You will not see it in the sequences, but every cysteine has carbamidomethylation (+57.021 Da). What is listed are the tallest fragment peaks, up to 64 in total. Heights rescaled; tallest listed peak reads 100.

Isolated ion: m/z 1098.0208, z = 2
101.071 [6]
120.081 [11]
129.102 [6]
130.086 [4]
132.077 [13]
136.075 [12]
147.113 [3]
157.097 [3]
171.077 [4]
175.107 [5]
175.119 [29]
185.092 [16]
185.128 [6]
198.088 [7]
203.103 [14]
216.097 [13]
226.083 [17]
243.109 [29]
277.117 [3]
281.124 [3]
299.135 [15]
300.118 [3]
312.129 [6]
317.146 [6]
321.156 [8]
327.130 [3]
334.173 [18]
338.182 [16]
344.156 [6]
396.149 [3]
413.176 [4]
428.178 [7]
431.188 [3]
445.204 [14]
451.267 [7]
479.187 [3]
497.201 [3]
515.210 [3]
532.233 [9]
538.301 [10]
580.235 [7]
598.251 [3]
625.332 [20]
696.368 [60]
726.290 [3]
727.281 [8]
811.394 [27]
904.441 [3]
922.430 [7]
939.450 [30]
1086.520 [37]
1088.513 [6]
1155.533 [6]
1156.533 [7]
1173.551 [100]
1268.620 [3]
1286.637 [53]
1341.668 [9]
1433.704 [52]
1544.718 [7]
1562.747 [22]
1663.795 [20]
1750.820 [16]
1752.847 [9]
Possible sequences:
* TTNQSTEFLSFQDASSLYR - 99%
Formula: C95H143N25O35
Monoisotopic mass: 2194.0178 Da
Precursor mass error: +4.2 ppm
Cleavages seen: 17 of 18
Protein: SLIT and NTRK-like protein 6 (SLITRK6, Q9H5Y7)
Observed mass: 2194.027 Da
Order not shown by the fragments: none
Annotation:
101.071 immonium Q
120.081 immonium F
136.075 immonium Y
175.107 a(2)
175.119 y(1)
185.092 b(2)-18
198.088 int. TN-18
203.103 b(2)
216.097 int. TN
243.109 int. NQ
277.117 int. EF
299.135 b(3)-18
300.118 b(3)-17
317.146 b(3)
321.156 y(2)-17
338.182 y(2)
344.156 int. TNQ
428.178 b(4)-17
431.188 int. TNQS
445.204 b(4)
451.267 y(3)
515.210 b(5)-17
532.233 b(5)
538.301 y(4)
625.332 y(5)
696.368 y(6)
811.394 y(7)
922.430 y(8)-17
939.450 y(8)
1086.520 y(9)
1155.533 y(10)-18
1156.533 y(10)-17
1173.551 y(10)
1268.620 y(11)-18
1286.637 y(11)
1433.704 y(12)
1562.747 y(13)
1663.795 y(14)
1750.820 y(15)

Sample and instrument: Biological source: Homo sapiens. Recorded for this sample: material: breast tumour tissue (FFPE) spiked with super-SILAC mix. The peptides come from proteins digested with trypsin. Fragmentation mode: HCD.